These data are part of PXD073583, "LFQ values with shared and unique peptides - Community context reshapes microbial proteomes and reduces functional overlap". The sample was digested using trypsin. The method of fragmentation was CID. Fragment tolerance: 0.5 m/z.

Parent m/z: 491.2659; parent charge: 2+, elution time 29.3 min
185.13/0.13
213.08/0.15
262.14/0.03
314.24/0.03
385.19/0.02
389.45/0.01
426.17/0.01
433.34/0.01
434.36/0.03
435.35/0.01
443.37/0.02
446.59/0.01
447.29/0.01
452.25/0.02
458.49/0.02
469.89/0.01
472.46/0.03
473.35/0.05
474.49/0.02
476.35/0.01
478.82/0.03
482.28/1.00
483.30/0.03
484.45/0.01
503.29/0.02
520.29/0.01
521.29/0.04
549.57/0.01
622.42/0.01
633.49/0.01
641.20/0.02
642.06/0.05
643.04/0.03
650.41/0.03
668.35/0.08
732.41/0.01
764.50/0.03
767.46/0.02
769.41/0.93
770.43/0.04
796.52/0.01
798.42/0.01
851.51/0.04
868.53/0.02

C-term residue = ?
That is lysine (K).

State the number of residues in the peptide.
Residue count: 9.

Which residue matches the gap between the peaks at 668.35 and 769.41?
Observed 101.06, residue mass 101.05, matched to threonine (T).

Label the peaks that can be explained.
434.36 y4
521.29 y5
668.35 y6
769.41 y7
385.19 y7²⁺
868.53 y8
213.08 b2
314.24 b3
503.29 y5-H2O
650.41 y6-H2O
851.51 y8-NH3
185.13 a2
482.28 precursor-H2O²⁺
435.35 y4 iso1
770.43 y7 iso1

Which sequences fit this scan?
IVTFSGTEK, 99%

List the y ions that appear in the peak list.
y4, y5, y6, y7 and y8.

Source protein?
Peptide chain release factor 3 (prfC, A0A1M6CEL9, Butyrivibrio fibrisolvens), residues 190 to 198.

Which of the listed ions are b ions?
b2 and b3.